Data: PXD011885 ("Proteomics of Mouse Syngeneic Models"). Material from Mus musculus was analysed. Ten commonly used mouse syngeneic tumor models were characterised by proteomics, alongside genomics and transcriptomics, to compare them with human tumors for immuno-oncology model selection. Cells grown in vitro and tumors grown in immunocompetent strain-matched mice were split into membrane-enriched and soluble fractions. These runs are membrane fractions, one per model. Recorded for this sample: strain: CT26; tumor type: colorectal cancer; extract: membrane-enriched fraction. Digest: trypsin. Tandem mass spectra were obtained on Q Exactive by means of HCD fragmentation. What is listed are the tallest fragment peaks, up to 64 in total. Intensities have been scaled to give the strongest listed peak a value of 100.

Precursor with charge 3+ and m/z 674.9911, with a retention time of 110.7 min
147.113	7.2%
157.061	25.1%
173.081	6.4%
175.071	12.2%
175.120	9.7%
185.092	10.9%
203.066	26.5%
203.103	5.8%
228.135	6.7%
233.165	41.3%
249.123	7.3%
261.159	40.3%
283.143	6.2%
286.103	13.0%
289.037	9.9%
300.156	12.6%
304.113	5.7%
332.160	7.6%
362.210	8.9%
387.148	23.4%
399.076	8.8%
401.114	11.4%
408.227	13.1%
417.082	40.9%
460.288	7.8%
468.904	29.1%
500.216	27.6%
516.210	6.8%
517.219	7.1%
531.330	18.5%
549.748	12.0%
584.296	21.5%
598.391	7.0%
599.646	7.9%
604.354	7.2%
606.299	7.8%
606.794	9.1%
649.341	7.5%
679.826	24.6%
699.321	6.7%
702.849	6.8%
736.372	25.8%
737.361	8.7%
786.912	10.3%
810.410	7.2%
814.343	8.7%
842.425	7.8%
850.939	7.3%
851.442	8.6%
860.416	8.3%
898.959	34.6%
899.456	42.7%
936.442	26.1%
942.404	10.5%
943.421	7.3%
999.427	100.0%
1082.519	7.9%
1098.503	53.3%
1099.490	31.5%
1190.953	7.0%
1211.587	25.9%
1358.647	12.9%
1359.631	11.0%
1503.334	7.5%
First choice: SDTTFLFLVGQDDHNWK (0.99)
Modified residues: none
Precursor error: +1.6 ppm
Bond coverage: 12 of 16
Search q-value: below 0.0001
Stretches of unproven order: S1-D2, T4-F5, H14-W16
Matched peaks: 147.113 [y1], 584.296 [y4], 699.321 [y5], 814.343 [y6], 942.404 [y7], 999.427 [y8], 500.216 [y8++], 1098.503 [y9], 549.748 [y9++], 1211.587 [y10], 606.299 [y10++], 1358.647 [y11], 679.826 [y11++], 736.372 [y12++], 860.416 [y14++], 203.066 [b2], 304.113 [b3], 286.103 [b3-H2O], 387.148 [b4-H2O], 175.071 [a2], 185.092 [internal-TT-H2O], 203.103 [internal-TT], 233.165 [internal-FL-CO], 249.123 [internal-TF], 261.159 [internal-FL], 362.210 [internal-TFL], 408.227 [internal-FLF]